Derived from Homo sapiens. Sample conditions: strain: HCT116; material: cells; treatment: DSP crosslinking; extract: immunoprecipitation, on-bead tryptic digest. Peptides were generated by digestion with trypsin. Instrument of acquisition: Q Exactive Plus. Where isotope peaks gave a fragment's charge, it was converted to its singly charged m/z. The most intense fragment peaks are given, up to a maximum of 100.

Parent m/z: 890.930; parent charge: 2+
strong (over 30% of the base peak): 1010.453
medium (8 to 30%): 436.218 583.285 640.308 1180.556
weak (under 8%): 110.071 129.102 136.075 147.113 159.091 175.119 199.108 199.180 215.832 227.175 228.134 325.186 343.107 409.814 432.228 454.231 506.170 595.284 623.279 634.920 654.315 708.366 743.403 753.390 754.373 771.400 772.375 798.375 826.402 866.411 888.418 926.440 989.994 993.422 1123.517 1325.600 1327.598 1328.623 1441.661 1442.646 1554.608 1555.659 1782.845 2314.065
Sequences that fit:
- EPLNFGIPDGSTGFSSR, 0.99
PTMs: none | From protein: Receptor-binding cancer antigen expressed on SiSo cells (EBAG9, O00559) | Protein positions: 114-130 | Species: Homo sapiens | Precursor neutral mass: 1779.845 Da | Order not shown by the fragments: P2-L3, P8-D9, G10-S11, T12-S16
Assignments:
y1 175.119
a2 199.108
int LN 228.134
int PLN 325.186
b4-H2O 436.218
b4 454.231
b5-H2O 583.285
b6-H2O 640.308
y6 654.315
a7 743.403
b7-H2O 753.390
b7-NH3 754.373
b7 771.400
y8 798.375
y16 2+ 826.402
y10-NH3 993.422
y10 1010.453
y11 1123.517
y12 1180.556
y14 1441.661